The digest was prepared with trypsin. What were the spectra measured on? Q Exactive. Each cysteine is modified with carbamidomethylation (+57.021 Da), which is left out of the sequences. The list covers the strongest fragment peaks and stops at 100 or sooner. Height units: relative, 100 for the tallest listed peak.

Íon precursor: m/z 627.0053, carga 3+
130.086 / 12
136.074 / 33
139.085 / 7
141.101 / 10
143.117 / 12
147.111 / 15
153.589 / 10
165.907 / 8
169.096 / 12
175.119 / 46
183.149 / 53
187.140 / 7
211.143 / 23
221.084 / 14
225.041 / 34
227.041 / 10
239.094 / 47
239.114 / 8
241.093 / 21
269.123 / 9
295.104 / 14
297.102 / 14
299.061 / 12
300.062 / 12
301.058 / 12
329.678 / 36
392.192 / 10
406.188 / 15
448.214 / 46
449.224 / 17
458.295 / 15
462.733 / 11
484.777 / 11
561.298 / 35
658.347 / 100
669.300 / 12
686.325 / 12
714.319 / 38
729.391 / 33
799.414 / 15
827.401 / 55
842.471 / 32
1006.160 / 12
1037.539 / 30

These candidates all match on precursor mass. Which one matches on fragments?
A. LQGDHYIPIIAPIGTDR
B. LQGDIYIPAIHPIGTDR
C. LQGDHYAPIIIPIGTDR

Result: A, LQGDHYIPIIAPIGTDR.

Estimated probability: 99%
Assignments:
y6	658.35
b7	827.40
int(IP-CO)	183.15
y4	448.21
y1	175.12
b6	714.32
y6++	329.68
y5	561.30
y7	729.39
imm(Y)	136.07
y8	842.47
b9	1037.54
int(IP)	211.14
int(AP)	169.10
a6	686.33
b8++	462.73
int(AP-CO)	141.10